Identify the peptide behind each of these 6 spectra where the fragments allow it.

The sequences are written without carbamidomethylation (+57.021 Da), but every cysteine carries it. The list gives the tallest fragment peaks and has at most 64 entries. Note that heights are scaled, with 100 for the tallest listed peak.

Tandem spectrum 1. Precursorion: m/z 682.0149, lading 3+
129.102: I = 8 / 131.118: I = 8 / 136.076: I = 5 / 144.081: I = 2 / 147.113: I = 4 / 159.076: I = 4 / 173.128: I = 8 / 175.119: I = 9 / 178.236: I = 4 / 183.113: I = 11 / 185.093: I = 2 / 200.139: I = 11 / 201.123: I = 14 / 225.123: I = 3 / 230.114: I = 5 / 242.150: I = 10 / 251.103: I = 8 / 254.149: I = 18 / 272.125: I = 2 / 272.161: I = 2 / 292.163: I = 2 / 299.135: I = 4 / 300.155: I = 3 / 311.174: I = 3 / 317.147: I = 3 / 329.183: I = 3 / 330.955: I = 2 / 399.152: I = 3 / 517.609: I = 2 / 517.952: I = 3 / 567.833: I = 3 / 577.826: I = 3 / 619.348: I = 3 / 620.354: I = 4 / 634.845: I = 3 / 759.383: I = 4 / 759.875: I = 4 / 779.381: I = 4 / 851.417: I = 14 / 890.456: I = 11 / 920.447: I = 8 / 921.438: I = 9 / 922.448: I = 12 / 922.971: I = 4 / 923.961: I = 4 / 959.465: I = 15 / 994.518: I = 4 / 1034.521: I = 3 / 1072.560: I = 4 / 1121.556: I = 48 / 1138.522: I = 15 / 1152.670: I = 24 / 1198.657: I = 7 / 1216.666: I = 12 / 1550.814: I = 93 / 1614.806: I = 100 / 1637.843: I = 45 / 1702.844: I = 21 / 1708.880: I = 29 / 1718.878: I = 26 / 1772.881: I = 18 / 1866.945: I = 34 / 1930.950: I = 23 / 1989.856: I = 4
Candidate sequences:
1. ISAASPGEDW(ox)M(ox)VVRPLQR, 30%
2. ISAASPGEDWM(ox)VVRP(ox)LQR, 5%
3. anything else, 65%
Positional isomers that this scan does not fully resolve.
Precursor neutral mass: 2043.023 Da
Annotated peaks (best match):
129.102: I = 8 (unassigned) / 131.118: I = 8 (unassigned) / 136.076: I = 5 (unassigned) / 144.081: I = 2 (unassigned) / 147.113: I = 4 (unassigned) / 159.076: I = 4 (unassigned) / 173.128: I = 8 (a2) / 175.119: I = 9 (y1) / 178.236: I = 4 (unassigned) / 183.113: I = 11 (b2-H2O) / 185.093: I = 2 (unassigned) / 200.139: I = 11 (unassigned) / 201.123: I = 14 (b2) / 225.123: I = 3 (unassigned) / 230.114: I = 5 (int SAA) / 242.150: I = 10 (unassigned) / 251.103: I = 8 (unassigned) / 254.149: I = 18 (b3-H2O) / 272.125: I = 2 (unassigned) / 272.161: I = 2 (b3) / 292.163: I = 2 (unassigned) / 299.135: I = 4 (unassigned) / 300.155: I = 3 (unassigned) / 311.174: I = 3 (unassigned) / 317.147: I = 3 (int SAAS) / 329.183: I = 3 (unassigned) / 330.955: I = 2 (unassigned) / 399.152: I = 3 (int PGED) / 517.609: I = 2 (unassigned) / 517.952: I = 3 (unassigned) / 567.833: I = 3 (unassigned) / 577.826: I = 3 (unassigned) / 619.348: I = 3 (unassigned) / 620.354: I = 4 (unassigned) / 634.845: I = 3 (unassigned) / 759.383: I = 4 (y12^2) / 759.875: I = 4 (unassigned) / 779.381: I = 4 (unassigned) / 851.417: I = 14 (y14^2) / 890.456: I = 11 (y16-CH4SO^2) / 920.447: I = 8 (unassigned) / 921.438: I = 9 (unassigned) / 922.448: I = 12 (y16^2) / 922.971: I = 4 (unassigned) / 923.961: I = 4 (unassigned) / 959.465: I = 15 (unassigned) / 994.518: I = 4 (unassigned) / 1034.521: I = 3 (unassigned) / 1072.560: I = 4 (unassigned) / 1121.556: I = 48 (unassigned) / 1138.522: I = 15 (unassigned) / 1152.670: I = 24 (y9-CH4SO) / 1198.657: I = 7 (unassigned) / 1216.666: I = 12 (y9) / 1550.814: I = 93 (y13-CH4SO) / 1614.806: I = 100 (y13) / 1637.843: I = 45 (y14-CH4SO) / 1702.844: I = 21 (unassigned) / 1708.880: I = 29 (y15-CH4SO) / 1718.878: I = 26 (unassigned) / 1772.881: I = 18 (y15) / 1866.945: I = 34 (y17-CH4SO) / 1930.950: I = 23 (y17) / 1989.856: I = 4 (unassigned)

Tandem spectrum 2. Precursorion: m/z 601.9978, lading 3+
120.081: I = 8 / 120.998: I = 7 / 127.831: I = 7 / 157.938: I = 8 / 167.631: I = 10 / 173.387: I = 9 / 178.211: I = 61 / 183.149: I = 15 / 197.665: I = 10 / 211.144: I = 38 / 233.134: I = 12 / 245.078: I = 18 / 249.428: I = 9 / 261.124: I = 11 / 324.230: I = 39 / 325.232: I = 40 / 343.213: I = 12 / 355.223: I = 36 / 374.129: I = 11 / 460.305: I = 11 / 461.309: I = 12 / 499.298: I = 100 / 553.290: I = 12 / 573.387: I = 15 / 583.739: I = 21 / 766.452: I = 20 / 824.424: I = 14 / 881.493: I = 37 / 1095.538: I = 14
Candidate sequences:
1. M(ox)LALHELVN(deam)GPLGVAPR, 55%
2. anything else, 45%
Precursor neutral mass: 1802.972 Da
Annotated peaks:
120.081: I = 8 (unassigned) / 120.998: I = 7 (unassigned) / 127.831: I = 7 (unassigned) / 157.938: I = 8 (unassigned) / 167.631: I = 10 (unassigned) / 173.387: I = 9 (unassigned) / 178.211: I = 61 (unassigned) / 183.149: I = 15 (int PL-CO) / 197.665: I = 10 (unassigned) / 211.144: I = 38 (int PL) / 233.134: I = 12 (a2) / 245.078: I = 18 (unassigned) / 249.428: I = 9 (unassigned) / 261.124: I = 11 (b2) / 324.230: I = 39 (unassigned) / 325.232: I = 40 (unassigned) / 343.213: I = 12 (y3) / 355.223: I = 36 (y7^2) / 374.129: I = 11 (unassigned) / 460.305: I = 11 (unassigned) / 461.309: I = 12 (unassigned) / 499.298: I = 100 (y5) / 553.290: I = 12 (unassigned) / 573.387: I = 15 (unassigned) / 583.739: I = 21 (unassigned) / 766.452: I = 20 (y8) / 824.424: I = 14 (b7) / 881.493: I = 37 (y9) / 1095.538: I = 14 (b10)

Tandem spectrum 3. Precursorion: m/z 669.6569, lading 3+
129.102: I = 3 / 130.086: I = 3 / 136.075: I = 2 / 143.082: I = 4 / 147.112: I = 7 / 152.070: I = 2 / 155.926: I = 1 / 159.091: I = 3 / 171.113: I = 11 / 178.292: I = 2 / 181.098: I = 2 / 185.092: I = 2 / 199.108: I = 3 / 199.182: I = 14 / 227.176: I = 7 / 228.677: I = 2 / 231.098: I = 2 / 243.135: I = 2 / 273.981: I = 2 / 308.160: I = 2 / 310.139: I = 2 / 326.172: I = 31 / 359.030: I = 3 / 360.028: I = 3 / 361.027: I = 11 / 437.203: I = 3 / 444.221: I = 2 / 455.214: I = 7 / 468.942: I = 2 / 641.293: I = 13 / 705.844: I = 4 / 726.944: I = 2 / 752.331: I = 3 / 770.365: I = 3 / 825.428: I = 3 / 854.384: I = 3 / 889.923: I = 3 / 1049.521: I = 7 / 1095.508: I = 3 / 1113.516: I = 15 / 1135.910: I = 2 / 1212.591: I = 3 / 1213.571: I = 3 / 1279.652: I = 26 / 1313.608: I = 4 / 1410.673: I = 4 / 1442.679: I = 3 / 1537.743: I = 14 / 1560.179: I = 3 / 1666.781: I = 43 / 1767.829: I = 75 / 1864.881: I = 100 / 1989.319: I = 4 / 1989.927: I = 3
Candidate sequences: unknown
Precursor neutral mass: 2005.949 Da

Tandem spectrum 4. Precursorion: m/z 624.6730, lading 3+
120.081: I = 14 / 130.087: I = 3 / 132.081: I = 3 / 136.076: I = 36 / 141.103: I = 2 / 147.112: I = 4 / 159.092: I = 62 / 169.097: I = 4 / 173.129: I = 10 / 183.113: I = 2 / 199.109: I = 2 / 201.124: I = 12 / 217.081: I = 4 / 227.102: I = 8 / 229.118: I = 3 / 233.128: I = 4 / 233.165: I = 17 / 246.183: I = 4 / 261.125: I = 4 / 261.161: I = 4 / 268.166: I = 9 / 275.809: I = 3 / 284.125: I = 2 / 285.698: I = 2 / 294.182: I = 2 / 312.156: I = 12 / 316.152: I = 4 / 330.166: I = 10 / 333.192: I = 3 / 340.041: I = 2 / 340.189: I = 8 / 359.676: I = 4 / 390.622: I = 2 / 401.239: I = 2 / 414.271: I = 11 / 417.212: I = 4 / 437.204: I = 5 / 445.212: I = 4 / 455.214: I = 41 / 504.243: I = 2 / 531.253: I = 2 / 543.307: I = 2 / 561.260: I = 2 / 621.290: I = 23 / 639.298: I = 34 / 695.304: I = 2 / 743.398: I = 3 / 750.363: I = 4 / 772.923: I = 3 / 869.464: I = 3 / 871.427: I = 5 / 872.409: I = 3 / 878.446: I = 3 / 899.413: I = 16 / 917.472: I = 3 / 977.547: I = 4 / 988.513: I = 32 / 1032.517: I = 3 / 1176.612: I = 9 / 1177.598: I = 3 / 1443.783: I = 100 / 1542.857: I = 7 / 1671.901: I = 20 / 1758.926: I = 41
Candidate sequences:
1. ISEVPAVAQVIAEEPAVK + a sodium ion in place of a proton (+21.982 Da) (site open), 90%
Precursor neutral mass: 1870.997 Da
Annotated peaks:
120.081: I = 14 (unassigned) / 130.087: I = 3 (y1-NH3) / 132.081: I = 3 (unassigned) / 136.076: I = 36 (unassigned) / 141.103: I = 2 (unassigned) / 147.112: I = 4 (y1) / 159.092: I = 62 (unassigned) / 169.097: I = 4 (unassigned) / 173.129: I = 10 (a2) / 183.113: I = 2 (b2-H2O) / 199.109: I = 2 (unassigned) / 201.124: I = 12 (b2) / 217.081: I = 4 (unassigned) / 227.102: I = 8 (unassigned) / 229.118: I = 3 (unassigned) / 233.128: I = 4 (unassigned) / 233.165: I = 17 (unassigned) / 246.183: I = 4 (y2) / 261.125: I = 4 (unassigned) / 261.161: I = 4 (unassigned) / 268.166: I = 9 (int VPA) / 275.809: I = 3 (unassigned) / 284.125: I = 2 (unassigned) / 285.698: I = 2 (unassigned) / 294.182: I = 2 (unassigned) / 312.156: I = 12 (b3-H2O) / 316.152: I = 4 (int SEV) / 330.166: I = 10 (b3) / 333.192: I = 3 (unassigned) / 340.041: I = 2 (unassigned) / 340.189: I = 8 (unassigned) / 359.676: I = 4 (unassigned) / 390.622: I = 2 (unassigned) / 401.239: I = 2 (unassigned) / 414.271: I = 11 (y4) / 417.212: I = 4 (unassigned) / 437.204: I = 5 (unassigned) / 445.212: I = 4 (unassigned) / 455.214: I = 41 (unassigned) / 504.243: I = 2 (unassigned) / 531.253: I = 2 (unassigned) / 543.307: I = 2 (y5) / 561.260: I = 2 (unassigned) / 621.290: I = 23 (unassigned) / 639.298: I = 34 (unassigned) / 695.304: I = 2 (unassigned) / 743.398: I = 3 (unassigned) / 750.363: I = 4 (unassigned) / 772.923: I = 3 (unassigned) / 869.464: I = 3 (unassigned) / 871.427: I = 5 (unassigned) / 872.409: I = 3 (unassigned) / 878.446: I = 3 (y8) / 899.413: I = 16 (unassigned) / 917.472: I = 3 (unassigned) / 977.547: I = 4 (y9) / 988.513: I = 32 (unassigned) / 1032.517: I = 3 (unassigned) / 1176.612: I = 9 (y11) / 1177.598: I = 3 (unassigned) / 1443.783: I = 100 (y14) / 1542.857: I = 7 (y15) / 1671.901: I = 20 (y16) / 1758.926: I = 41 (y17)

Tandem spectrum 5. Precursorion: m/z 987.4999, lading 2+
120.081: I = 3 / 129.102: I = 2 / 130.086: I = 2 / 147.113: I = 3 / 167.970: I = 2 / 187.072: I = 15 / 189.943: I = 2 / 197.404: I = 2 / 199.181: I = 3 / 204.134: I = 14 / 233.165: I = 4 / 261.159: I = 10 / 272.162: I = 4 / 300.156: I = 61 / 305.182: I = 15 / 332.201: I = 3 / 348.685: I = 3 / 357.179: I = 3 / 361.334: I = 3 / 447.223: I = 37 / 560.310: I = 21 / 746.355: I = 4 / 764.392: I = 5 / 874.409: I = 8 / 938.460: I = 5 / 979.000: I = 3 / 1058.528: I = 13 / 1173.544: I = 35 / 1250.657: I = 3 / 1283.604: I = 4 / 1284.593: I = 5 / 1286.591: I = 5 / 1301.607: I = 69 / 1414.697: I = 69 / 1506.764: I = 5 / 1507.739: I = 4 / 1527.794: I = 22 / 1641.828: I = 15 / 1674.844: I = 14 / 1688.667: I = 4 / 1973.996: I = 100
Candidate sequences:
1. DALFLIQDAIQQAGYTGK plus a sodium ion in place of a proton (+21.982 Da), site not determined, 90%
Precursor neutral mass: 1972.985 Da
Annotated peaks:
120.081: I = 3 (F immonium) / 129.102: I = 2 (y1-H2O) / 130.086: I = 2 (y1-NH3) / 147.113: I = 3 (y1) / 167.970: I = 2 (unassigned) / 187.072: I = 15 (b2) / 189.943: I = 2 (unassigned) / 197.404: I = 2 (unassigned) / 199.181: I = 3 (unassigned) / 204.134: I = 14 (y2) / 233.165: I = 4 (int LF-CO) / 261.159: I = 10 (int LF) / 272.162: I = 4 (a3) / 300.156: I = 61 (b3) / 305.182: I = 15 (y3) / 332.201: I = 3 (unassigned) / 348.685: I = 3 (unassigned) / 357.179: I = 3 (unassigned) / 361.334: I = 3 (unassigned) / 447.223: I = 37 (b4) / 560.310: I = 21 (b5) / 746.355: I = 4 (unassigned) / 764.392: I = 5 (y14^2) / 874.409: I = 8 (unassigned) / 938.460: I = 5 (b8) / 979.000: I = 3 (precursor-NH3^2) / 1058.528: I = 13 (unassigned) / 1173.544: I = 35 (y11) / 1250.657: I = 3 (b11) / 1283.604: I = 4 (y12-H2O) / 1284.593: I = 5 (y12-NH3) / 1286.591: I = 5 (unassigned) / 1301.607: I = 69 (y12) / 1414.697: I = 69 (y13) / 1506.764: I = 5 (b14) / 1507.739: I = 4 (unassigned) / 1527.794: I = 22 (y14) / 1641.828: I = 15 (unassigned) / 1674.844: I = 14 (y15) / 1688.667: I = 4 (unassigned) / 1973.996: I = 100 (precursor)

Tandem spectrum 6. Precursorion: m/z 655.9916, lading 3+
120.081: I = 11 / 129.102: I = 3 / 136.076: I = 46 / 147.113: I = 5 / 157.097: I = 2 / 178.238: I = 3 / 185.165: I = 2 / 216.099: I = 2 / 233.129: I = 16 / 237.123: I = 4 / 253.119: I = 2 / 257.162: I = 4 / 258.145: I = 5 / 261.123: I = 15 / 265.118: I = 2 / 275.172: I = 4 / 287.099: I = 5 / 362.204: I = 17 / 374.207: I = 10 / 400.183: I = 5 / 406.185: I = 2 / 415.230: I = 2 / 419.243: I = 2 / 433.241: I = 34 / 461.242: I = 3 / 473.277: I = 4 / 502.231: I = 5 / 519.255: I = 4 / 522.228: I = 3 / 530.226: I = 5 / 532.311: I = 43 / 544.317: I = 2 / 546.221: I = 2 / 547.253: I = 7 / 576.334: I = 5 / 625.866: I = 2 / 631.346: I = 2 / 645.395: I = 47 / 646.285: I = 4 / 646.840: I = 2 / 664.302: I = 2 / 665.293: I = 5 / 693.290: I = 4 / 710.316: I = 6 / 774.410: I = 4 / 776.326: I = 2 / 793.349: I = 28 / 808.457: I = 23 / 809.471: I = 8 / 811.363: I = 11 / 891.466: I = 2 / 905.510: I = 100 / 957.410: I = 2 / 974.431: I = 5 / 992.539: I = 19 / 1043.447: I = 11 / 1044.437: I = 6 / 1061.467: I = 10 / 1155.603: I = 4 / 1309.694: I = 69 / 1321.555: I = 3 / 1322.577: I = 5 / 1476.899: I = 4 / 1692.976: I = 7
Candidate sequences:
1. FN(deam)GNLYTYSPYLVASQK, 95%
Elemental formula: C92H132N20O28
Calculated mass: 1964.9520 Da
Precursor neutral mass: 1964.953 Da
Order taken from the database: F1-L5
Annotated peaks:
120.081: I = 11 (F immonium) / 129.102: I = 3 (y1-H2O) / 136.076: I = 46 (Y immonium) / 147.113: I = 5 (y1) / 157.097: I = 2 (unassigned) / 178.238: I = 3 (unassigned) / 185.165: I = 2 (unassigned) / 216.099: I = 2 (int SQ) / 233.129: I = 16 (int PY-CO) / 237.123: I = 4 (int YT-CO) / 253.119: I = 2 (unassigned) / 257.162: I = 4 (y2-H2O) / 258.145: I = 5 (y2-NH3) / 261.123: I = 15 (int PY) / 265.118: I = 2 (int YT) / 275.172: I = 4 (y2) / 287.099: I = 5 (int N(deam)GN) / 362.204: I = 17 (y3) / 374.207: I = 10 (int PYL) / 400.183: I = 5 (int N(deam)GNL) / 406.185: I = 2 (unassigned) / 415.230: I = 2 (y4-H2O) / 419.243: I = 2 (unassigned) / 433.241: I = 34 (y4) / 461.242: I = 3 (int SPYL) / 473.277: I = 4 (int PYLV) / 502.231: I = 5 (unassigned) / 519.255: I = 4 (a5) / 522.228: I = 3 (unassigned) / 530.226: I = 5 (b5-NH3) / 532.311: I = 43 (y5) / 544.317: I = 2 (int PYLVA) / 546.221: I = 2 (unassigned) / 547.253: I = 7 (b5) / 576.334: I = 5 (unassigned) / 625.866: I = 2 (unassigned) / 631.346: I = 2 (int PYLVAS) / 645.395: I = 47 (y6) / 646.285: I = 4 (unassigned) / 646.840: I = 2 (unassigned) / 664.302: I = 2 (unassigned) / 665.293: I = 5 (unassigned) / 693.290: I = 4 (b6-NH3) / 710.316: I = 6 (b6) / 774.410: I = 4 (unassigned) / 776.326: I = 2 (unassigned) / 793.349: I = 28 (b7-H2O) / 808.457: I = 23 (y7) / 809.471: I = 8 (unassigned) / 811.363: I = 11 (b7) / 891.466: I = 2 (unassigned) / 905.510: I = 100 (y8) / 957.410: I = 2 (unassigned) / 974.431: I = 5 (b8) / 992.539: I = 19 (y9) / 1043.447: I = 11 (b9-H2O) / 1044.437: I = 6 (b9-NH3) / 1061.467: I = 10 (b9) / 1155.603: I = 4 (y10) / 1309.694: I = 69 (unassigned) / 1321.555: I = 3 (unassigned) / 1322.577: I = 5 (unassigned) / 1476.899: I = 4 (unassigned) / 1692.976: I = 7 (unassigned)

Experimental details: Organisms in this study: Spodoptera frugiperda and Trichoplusia ni. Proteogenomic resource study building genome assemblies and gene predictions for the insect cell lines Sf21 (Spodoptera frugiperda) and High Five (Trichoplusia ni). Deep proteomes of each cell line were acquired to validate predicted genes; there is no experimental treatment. The proteins had been digested by trypsin. Note that fragments of known charge are reported as if singly charged.